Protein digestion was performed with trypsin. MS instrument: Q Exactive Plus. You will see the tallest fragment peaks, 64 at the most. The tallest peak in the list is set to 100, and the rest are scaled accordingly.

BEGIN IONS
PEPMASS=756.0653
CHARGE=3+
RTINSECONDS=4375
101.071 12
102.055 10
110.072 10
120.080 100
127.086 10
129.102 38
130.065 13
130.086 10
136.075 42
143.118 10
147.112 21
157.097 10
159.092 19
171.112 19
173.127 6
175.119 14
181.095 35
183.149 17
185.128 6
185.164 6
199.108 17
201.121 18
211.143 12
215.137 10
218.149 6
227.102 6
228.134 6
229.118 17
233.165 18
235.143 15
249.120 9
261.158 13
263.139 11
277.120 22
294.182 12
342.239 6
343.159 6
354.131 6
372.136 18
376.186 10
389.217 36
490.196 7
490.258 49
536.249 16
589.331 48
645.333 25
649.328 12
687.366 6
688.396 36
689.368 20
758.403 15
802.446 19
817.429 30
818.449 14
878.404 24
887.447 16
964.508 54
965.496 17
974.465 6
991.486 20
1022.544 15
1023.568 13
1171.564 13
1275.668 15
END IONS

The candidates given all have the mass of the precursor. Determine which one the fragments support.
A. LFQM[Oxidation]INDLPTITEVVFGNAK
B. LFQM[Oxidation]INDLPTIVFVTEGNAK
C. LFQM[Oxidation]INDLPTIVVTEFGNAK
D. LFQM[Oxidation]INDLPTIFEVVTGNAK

D

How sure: very strong, 99%
Fragment matches:
| m/z | ion |
|---|---|
| 120.080 | immonium F |
| 964.508 | y9 |
| 490.258 | y5 |
| 589.331 | y6 |
| 129.102 | y1-H2O |
| 389.217 | b3 |
| 688.396 | y7 |
| 181.095 | internal PT-H2O |
| 817.429 | y8 |
| 878.404 | b7 |
| 147.112 | y1 |
| 991.486 | b8 |
| 171.112 | internal PT-CO |
| 233.165 | a2 |
| 201.121 | y2-NH3 |
| 229.118 | internal DL |
| 199.108 | internal PT |
| 183.149 | internal LP-CO |
| 536.249 | b4 |
| 1275.668 | y12 |
| 261.158 | b2 |
| 1171.564 | b10-H2O |
| 649.328 | b5 |
| 211.143 | internal LP |
| 101.071 | immonium Q |
| 102.055 | immonium E |
| 130.086 | y1-NH3 |
| 376.186 | internal FEV |
| 215.137 | internal TI |
| 490.196 | internal M[Oxidation]IND |
| 218.149 | y2 |
| 228.134 | internal IN |
| 343.159 | internal IND |
| 974.465 | b8-NH3 |
| 687.366 | internal PTIFEV |